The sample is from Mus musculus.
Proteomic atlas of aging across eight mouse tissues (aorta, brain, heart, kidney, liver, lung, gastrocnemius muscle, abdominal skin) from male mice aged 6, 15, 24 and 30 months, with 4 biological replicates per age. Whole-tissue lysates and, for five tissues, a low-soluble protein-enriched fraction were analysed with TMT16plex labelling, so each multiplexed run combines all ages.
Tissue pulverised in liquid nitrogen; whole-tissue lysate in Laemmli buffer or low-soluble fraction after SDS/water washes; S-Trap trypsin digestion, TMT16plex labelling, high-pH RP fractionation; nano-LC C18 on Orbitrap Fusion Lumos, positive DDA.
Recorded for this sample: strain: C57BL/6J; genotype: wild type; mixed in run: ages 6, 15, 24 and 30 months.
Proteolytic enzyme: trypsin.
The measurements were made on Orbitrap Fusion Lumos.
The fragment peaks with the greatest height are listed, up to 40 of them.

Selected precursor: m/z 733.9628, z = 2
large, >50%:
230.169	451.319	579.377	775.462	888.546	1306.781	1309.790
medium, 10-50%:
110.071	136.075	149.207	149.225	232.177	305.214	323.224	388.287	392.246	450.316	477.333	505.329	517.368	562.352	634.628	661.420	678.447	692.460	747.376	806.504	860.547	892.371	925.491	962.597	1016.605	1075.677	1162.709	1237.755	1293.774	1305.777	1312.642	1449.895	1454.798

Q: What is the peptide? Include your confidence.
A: EK[TMTpro]VNLQK[TMTpro] 95%

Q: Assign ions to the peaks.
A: 305.214 = intact tag, 451.319 = y1, 562.352 = b2, 579.377 = y2, 661.420 = b3, 692.460 = y3, 775.462 = b4, 806.504 = y4, 860.547 = a5, 888.546 = b5, 1016.605 = b6

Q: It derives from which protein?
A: Dynein axonemal heavy chain 5 (Dnah5, Q8VHE6), residues 219 to 225.